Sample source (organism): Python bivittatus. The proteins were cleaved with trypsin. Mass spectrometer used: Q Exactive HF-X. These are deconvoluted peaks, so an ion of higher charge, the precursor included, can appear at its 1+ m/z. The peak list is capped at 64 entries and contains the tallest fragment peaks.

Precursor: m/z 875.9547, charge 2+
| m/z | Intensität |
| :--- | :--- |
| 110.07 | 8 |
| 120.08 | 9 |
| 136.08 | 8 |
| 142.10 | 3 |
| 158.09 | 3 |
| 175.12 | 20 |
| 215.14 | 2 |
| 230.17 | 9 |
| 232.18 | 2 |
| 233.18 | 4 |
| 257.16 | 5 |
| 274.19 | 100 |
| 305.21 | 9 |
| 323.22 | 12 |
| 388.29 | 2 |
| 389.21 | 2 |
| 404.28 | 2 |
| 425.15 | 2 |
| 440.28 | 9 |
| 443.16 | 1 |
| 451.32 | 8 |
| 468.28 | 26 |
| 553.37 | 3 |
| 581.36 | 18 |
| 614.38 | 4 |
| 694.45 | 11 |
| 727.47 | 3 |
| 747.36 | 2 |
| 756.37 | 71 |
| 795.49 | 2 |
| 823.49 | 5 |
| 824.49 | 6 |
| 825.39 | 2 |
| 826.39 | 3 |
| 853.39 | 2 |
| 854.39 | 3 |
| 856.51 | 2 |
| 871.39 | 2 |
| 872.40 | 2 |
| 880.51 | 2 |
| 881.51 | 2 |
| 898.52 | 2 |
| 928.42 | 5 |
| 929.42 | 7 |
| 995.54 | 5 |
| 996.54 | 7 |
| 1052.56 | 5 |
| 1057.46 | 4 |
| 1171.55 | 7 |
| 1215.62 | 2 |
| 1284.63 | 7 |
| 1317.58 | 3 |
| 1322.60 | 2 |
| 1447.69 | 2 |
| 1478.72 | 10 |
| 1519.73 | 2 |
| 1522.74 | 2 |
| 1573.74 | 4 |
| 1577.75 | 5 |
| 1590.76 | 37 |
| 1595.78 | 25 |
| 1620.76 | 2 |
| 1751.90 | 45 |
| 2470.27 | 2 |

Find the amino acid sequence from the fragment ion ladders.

Neutral mass 1749.895 Da (precursor m/z 875.9547, 2+).

The y series goes from the C-terminus, and its starting value is water plus a proton (19.018):
y1 175.12: +156.10 = R
y2 274.19: +99.07 = V
y3 389.21: +115.02 = D
y 756.37: +367.16 = an unresolved gap
y 871.39: +115.02 = tentatively D
y 928.42: +57.03 = G
y 1057.46: +129.04 = E
Last y ion to MH+: 693.44 = an unresolved gap

From the N-terminus, the b series, with one proton (1.007) as its origin:
b1 468.28: +467.27 = Y with the terminal +304.21
b2 581.36: +113.08 = L/I
b3 694.45: +113.09 = L/I
b4 823.49: +129.04 = E
b5 880.51: +57.02 = G
b6 995.54: +115.03 = tentatively D
b7 1052.56: +57.02 = G
b8 1215.62: +163.06 = Y

Joining the ladders at b 1215.62 and y 389.21: 147.08 = F

So far the sequence reads [TMTpro]-YLLEG{115.03}GYFDVR, with masses in place of the unread parts. L = Leu or Ile.

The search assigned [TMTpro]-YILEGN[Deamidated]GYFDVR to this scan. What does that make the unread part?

- N[Deamidated]: calculated 115.027, observed 115.03
The peptide's calculated mass is 1749.890 Da.

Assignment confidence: near certain, 99%
Labelled peaks:
ion	m/z
y1	175.12
y2	274.19
y3	389.21
y6	756.37
y7	871.39
y8	928.42
y9	1057.46
b1	468.28
b2	581.36
b3	694.45
b4	823.49
b5	880.51
b6	995.54
b7	1052.56
b8	1215.62
y1-17	158.09
y2-17	257.16
y7-18	853.39
a1	440.28
a2	553.37
a4	795.49
imm. F	120.08
imm. Y	136.08
whole tag	305.21